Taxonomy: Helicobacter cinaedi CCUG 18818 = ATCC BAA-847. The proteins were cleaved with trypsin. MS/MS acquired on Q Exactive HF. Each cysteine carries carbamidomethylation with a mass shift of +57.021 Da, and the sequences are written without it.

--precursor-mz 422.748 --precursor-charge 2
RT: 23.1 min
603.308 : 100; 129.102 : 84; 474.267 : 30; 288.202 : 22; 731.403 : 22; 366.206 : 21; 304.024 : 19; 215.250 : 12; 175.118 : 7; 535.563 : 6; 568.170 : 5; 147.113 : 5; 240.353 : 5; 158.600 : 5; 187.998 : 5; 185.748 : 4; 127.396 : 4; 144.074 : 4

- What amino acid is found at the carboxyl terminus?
  Arginine [R].

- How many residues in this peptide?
  Its length is 7 residues.

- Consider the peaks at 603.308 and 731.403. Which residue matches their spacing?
  The observed gap, 128.095, agrees with the residue mass of lysine (K), 128.095.

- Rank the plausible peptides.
  IKEGEIR
Est. probability: 0.99

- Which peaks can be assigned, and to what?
  175.118 [y1] | 288.202 [y2] | 366.206 [y6++] | 474.267 [y4] | 603.308 [y5] | 731.403 [y6]